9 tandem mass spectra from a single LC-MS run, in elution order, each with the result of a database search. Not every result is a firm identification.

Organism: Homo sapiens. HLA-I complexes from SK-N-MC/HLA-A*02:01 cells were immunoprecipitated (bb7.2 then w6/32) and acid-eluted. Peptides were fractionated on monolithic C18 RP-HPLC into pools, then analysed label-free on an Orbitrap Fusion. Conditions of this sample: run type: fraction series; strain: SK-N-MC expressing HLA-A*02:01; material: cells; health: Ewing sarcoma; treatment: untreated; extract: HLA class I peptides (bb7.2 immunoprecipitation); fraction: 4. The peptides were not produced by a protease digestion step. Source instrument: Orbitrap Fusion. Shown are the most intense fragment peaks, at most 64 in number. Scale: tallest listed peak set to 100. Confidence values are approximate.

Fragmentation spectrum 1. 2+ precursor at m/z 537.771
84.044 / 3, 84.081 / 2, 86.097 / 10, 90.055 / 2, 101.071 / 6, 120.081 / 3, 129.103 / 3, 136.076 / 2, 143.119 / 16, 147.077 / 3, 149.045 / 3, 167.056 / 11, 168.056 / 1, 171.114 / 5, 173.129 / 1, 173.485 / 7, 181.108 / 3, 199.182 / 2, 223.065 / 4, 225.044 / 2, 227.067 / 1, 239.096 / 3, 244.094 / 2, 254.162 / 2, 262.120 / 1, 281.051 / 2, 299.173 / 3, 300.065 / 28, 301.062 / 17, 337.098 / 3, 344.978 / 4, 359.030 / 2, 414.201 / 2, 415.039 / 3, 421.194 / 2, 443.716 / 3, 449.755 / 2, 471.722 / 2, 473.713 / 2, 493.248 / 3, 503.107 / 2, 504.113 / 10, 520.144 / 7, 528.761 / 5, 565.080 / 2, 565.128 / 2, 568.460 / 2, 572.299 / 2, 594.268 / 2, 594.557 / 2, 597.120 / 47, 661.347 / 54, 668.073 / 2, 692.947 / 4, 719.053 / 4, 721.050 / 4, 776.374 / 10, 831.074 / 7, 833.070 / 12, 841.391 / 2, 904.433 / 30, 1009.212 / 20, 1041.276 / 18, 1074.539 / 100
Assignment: GIQDPRNFGA
Conf.: probable
Monoisotopic mass: 1073.5254 Da
Matched intensity: 49%
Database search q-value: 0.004
Protein: rRNA methyltransferase 1, mitochondrial (MRM1, Q6IN84)
Organism: Homo sapiens
Observed mass: 1073.527 Da
Ions assigned: Imm-Q-NH3 at 84.044, Imm-L/I at 86.097, y1 at 90.055, Imm-Q at 101.071, Imm-F at 120.081, a2 at 143.119, y2 at 147.077, b2 at 171.114, b3 at 299.173, b4 at 414.201, y8-H2O²⁺ at 443.716, b9²⁺ at 493.248, internal PRNFG at 572.299, y6 at 661.347, y7 at 776.374, y8 at 904.433, precursor at 1074.539

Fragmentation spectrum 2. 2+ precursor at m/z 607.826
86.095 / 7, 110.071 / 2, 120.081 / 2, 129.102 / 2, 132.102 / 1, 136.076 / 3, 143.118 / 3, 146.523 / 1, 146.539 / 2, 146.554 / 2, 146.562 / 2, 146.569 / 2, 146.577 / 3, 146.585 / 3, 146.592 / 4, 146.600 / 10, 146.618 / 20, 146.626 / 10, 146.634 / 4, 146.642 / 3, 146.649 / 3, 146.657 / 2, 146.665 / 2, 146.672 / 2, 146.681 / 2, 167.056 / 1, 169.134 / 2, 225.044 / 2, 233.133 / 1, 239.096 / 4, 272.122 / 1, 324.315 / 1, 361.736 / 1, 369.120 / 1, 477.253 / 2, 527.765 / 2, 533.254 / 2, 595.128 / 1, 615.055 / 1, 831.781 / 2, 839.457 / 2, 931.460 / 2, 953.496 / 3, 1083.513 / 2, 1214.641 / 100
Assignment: none found
Observed mass: 1213.637 Da

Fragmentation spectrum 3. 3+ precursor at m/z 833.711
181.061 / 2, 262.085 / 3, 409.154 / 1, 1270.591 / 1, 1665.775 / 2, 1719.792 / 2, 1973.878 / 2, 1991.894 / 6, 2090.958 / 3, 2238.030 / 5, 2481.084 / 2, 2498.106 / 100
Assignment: no reliable match
Observed mass: 2498.111 Da

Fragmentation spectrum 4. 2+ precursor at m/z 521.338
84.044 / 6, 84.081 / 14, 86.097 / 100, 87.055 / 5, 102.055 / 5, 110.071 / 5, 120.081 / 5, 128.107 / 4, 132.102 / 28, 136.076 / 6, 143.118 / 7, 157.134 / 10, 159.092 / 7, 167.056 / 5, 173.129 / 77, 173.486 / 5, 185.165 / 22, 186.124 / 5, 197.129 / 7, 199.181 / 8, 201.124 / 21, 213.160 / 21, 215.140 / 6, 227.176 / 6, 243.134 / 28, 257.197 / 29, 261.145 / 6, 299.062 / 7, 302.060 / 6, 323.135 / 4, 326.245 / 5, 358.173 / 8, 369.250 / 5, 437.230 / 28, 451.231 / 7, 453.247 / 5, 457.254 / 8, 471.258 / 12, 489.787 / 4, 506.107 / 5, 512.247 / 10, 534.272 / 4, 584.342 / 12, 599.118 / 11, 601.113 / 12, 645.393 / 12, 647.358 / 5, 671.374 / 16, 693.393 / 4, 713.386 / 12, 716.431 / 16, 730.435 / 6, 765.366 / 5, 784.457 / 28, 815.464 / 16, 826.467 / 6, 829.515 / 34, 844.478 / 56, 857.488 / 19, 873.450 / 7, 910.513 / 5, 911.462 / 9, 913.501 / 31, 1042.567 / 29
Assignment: VLLAGKLNTL
Conf.: favoured
Other possibilities: VLLLLRDSL, outside chance
Observed mass: 1040.661 Da
Ions assigned for the first candidate: Imm-K-NH3 at 84.081, Imm-L/I at 86.097, Imm-N at 87.055, y1 at 132.102, a2 at 185.165, b2 at 213.160, y2-H2O at 215.140, b3 at 326.245, y6 at 645.393, y7 at 716.431, y8 at 829.515

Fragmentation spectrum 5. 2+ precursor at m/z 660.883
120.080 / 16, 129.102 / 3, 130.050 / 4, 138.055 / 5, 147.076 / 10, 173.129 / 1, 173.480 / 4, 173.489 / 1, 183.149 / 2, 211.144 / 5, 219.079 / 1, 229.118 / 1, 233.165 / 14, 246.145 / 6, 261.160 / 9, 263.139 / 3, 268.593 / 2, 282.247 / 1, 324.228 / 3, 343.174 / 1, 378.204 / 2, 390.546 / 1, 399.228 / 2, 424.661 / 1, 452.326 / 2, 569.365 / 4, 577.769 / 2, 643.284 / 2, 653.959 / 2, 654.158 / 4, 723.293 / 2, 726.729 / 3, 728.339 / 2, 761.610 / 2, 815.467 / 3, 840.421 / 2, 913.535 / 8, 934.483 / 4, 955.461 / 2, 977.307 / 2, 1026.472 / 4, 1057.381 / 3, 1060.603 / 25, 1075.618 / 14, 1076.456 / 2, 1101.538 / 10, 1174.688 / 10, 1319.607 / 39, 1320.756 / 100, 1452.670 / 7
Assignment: FLFDTKPLIVQ
Conf.: probable
Monoisotopic mass: 1319.7489 Da
Matched intensity: 63%
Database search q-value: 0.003
Protein: Calnexin (CANX, P27824)
Organism: Homo sapiens
Observed mass: 1319.751 Da
Ions assigned: Imm-F at 120.080, y1-NH3 at 130.050, y1 at 147.076, y2-NH3 at 229.118, a2 at 233.165, y2 at 246.145, b2 at 261.160, internal PLI at 324.228, internal KPLI at 452.326, y5 at 569.365, y8 at 913.535, y9 at 1060.603, b9 at 1075.618, b10 at 1174.688, precursor at 1320.756

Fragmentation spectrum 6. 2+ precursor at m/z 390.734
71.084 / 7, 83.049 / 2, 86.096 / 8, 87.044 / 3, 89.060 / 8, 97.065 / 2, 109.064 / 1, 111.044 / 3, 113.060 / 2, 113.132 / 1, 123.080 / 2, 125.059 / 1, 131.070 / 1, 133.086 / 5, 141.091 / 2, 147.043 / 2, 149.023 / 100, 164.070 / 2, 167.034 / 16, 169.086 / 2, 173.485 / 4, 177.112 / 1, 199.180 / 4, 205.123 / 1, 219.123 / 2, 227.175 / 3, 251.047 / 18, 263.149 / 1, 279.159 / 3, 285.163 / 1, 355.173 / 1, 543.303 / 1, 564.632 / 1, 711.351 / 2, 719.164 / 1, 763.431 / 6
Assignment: no peptide assigned
Observed mass: 779.453 Da

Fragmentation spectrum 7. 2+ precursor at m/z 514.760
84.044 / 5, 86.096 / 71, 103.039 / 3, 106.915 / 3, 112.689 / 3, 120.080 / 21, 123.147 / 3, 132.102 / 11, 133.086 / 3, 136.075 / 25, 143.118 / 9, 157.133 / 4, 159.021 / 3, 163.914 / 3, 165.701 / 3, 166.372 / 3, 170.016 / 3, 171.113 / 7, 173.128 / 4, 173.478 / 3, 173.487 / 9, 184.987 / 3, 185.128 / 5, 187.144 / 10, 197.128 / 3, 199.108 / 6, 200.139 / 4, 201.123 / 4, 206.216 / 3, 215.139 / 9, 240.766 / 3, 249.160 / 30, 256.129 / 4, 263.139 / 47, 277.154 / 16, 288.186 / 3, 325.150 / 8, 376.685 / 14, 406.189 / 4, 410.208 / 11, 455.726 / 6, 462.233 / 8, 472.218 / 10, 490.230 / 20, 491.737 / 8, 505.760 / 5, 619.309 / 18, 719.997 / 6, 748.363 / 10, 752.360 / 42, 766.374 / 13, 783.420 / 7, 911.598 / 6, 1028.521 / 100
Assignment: unidentified
Observed mass: 1027.505 Da

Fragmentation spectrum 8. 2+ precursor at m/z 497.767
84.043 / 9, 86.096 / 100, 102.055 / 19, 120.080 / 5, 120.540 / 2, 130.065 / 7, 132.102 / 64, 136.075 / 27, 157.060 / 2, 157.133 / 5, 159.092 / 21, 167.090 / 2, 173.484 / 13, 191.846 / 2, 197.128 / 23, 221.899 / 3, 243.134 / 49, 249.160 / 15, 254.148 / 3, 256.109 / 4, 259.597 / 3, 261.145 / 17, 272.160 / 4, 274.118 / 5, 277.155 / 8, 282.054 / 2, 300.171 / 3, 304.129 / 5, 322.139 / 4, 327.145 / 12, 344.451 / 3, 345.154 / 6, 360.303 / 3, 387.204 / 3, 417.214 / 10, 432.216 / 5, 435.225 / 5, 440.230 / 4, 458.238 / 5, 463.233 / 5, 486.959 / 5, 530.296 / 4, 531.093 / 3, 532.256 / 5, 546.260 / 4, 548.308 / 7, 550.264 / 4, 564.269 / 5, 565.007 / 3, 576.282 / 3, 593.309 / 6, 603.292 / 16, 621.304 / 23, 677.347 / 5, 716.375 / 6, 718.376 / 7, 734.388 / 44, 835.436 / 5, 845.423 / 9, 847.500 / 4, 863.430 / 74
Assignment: YLWSAIEI
Conf.: probable
Monoisotopic mass: 993.5171 Da
Matched intensity: 79%
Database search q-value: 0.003
Protein: Very-long-chain (3R)-3-hydroxyacyl-CoA dehydratase 3 (HACD3, Q9P035)
Organism: Homo sapiens
Observed mass: 993.519 Da
Ions assigned: Imm-E-H2O at 84.043, Imm-L/I at 86.096, Imm-E at 102.055, y1 at 132.102, Imm-Y at 136.075, Imm-W at 159.092, y2-H2O at 243.134, a2 at 249.160, internal SAI-H2O at 254.148, internal WS-H2O at 256.109, y2 at 261.145, internal SAI at 272.160, internal WS at 274.118, b2 at 277.155, internal LW at 300.171, internal WSA-H2O at 327.145, internal WSA at 345.154, internal LWS at 387.204, internal LWSA at 458.238, b3 at 463.233, b4-H2O at 532.256, b4 at 550.264, a5 at 593.309, b5-H2O at 603.292, b5 at 621.304, b6-H2O at 716.375, y6 at 718.376, b6 at 734.388, a7 at 835.436, b7-H2O at 845.423, b7 at 863.430

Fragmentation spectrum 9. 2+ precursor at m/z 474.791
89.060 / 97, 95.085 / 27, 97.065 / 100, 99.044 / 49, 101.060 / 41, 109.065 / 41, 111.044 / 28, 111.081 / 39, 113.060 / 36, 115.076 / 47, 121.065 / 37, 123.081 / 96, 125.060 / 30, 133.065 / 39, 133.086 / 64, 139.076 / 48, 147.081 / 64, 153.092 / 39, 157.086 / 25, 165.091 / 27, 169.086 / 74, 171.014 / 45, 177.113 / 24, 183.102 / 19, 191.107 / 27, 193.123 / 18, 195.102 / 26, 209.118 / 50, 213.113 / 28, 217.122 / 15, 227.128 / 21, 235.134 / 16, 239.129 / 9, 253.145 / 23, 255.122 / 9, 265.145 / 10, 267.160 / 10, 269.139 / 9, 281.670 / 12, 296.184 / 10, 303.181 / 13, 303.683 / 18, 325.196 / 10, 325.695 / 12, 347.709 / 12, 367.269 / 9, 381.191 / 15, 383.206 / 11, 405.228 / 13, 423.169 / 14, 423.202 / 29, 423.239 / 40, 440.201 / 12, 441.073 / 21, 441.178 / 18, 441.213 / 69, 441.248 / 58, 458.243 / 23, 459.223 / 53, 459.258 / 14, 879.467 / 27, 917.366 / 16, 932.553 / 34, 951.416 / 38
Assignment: no confident match
Observed mass: 947.567 Da